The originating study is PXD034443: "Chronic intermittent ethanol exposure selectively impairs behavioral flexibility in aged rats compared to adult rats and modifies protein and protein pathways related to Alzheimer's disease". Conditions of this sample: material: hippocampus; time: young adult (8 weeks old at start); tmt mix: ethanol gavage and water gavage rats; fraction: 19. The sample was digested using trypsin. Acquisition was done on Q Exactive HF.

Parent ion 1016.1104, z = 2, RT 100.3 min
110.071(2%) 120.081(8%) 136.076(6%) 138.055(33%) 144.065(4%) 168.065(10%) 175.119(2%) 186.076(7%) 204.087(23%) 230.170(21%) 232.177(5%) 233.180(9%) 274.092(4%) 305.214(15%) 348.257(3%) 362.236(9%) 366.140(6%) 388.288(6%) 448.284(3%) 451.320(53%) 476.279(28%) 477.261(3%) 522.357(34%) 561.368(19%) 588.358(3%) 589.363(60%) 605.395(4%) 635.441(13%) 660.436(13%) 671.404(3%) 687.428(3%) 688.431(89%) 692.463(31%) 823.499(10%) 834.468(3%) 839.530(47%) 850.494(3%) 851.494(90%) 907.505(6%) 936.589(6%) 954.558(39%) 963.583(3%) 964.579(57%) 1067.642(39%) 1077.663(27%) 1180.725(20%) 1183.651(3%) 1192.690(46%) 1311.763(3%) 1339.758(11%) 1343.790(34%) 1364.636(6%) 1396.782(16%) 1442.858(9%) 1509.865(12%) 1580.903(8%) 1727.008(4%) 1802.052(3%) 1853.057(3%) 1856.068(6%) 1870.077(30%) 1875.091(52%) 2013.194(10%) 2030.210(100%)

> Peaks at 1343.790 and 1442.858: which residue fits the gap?
Subtraction gives 99.068, which matches the residue mass of valine (V) (99.068).

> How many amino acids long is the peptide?
Peptide length = 13 residues.

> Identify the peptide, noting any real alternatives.
[+304.2071]-GNLVYIIDFGLAK[+304.2071]
Probability: 0.99

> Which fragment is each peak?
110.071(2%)[?] 120.081(8%)[imm(F)] 136.076(6%)[imm(Y)] 138.055(33%)[?] 144.065(4%)[?] 168.065(10%)[?] 175.119(2%)[?] 186.076(7%)[?] 204.087(23%)[?] 230.170(21%)[?] 232.177(5%)[?] 233.180(9%)[?] 274.092(4%)[?] 305.214(15%)[whole tag] 348.257(3%)[?] 362.236(9%)[b1] 366.140(6%)[?] 388.288(6%)[?] 448.284(3%)[a2] 451.320(53%)[y1] 476.279(28%)[b2] 477.261(3%)[?] 522.357(34%)[y2] 561.368(19%)[a3] 588.358(3%)[?] 589.363(60%)[b3] 605.395(4%)[?] 635.441(13%)[y3] 660.436(13%)[a4] 671.404(3%)[b4-NH3] 687.428(3%)[?] 688.431(89%)[b4] 692.463(31%)[y4] 823.499(10%)[a5] 834.468(3%)[b5-NH3] 839.530(47%)[y5] 850.494(3%)[?] 851.494(90%)[b5] 907.505(6%)[?] 936.589(6%)[a6] 954.558(39%)[y6] 963.583(3%)[?] 964.579(57%)[b6] 1067.642(39%)[y7] 1077.663(27%)[b7] 1180.725(20%)[y8] 1183.651(3%)[?] 1192.690(46%)[b8] 1311.763(3%)[a9] 1339.758(11%)[b9] 1343.790(34%)[y9] 1364.636(6%)[?] 1396.782(16%)[b10] 1442.858(9%)[y10] 1509.865(12%)[b11] 1580.903(8%)[b12] 1727.008(4%)[?] 1802.052(3%)[?] 1853.057(3%)[?] 1856.068(6%)[?] 1870.077(30%)[?] 1875.091(52%)[?] 2013.194(10%)[?] 2030.210(100%)[?]

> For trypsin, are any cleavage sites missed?
No missed cleavages.